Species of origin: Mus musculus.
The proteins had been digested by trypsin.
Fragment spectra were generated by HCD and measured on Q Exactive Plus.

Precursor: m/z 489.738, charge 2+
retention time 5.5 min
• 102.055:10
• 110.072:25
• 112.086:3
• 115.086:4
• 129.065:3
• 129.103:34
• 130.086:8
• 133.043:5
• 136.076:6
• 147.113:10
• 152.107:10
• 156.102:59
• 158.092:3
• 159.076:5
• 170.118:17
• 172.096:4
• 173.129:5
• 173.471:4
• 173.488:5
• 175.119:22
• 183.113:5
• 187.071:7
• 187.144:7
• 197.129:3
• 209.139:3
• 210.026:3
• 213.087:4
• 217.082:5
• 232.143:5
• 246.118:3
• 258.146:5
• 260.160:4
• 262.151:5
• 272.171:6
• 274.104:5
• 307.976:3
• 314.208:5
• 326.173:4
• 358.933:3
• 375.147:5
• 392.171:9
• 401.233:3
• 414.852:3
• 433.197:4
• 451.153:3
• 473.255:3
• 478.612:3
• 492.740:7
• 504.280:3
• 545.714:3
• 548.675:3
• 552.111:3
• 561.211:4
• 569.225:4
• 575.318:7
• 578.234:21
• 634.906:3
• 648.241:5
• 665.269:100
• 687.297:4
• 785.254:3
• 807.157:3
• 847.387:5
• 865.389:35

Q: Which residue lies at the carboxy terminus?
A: Residue: arginine (R).

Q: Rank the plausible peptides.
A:
1. IK(+72.02)SGEC(+57.02)GR - 90%

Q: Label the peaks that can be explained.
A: y1 at 175.12, y2 at 232.14, y3 at 392.17, y5 at 578.23, y6 at 665.27, y7 at 865.39, y7++ at 433.20, b2 at 314.21, b3 at 401.23, y1-NH3 at 158.09, y3-NH3 at 375.15, y5-NH3 at 561.21, y6-NH3 at 648.24, y7-H2O at 847.39, internal SGE at 274.10, imm E at 102.06, imm R-NH3 at 112.09, imm C(cam) at 133.04

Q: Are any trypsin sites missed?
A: No missed sites.

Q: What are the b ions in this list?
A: b2 and b3.

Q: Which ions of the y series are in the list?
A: y1, y2, y3, y5, y6 and y7.

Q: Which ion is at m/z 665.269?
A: You are looking at y6 at m/z 665.269, which corresponds to the last 6 residues (SGECGR), charge 1+.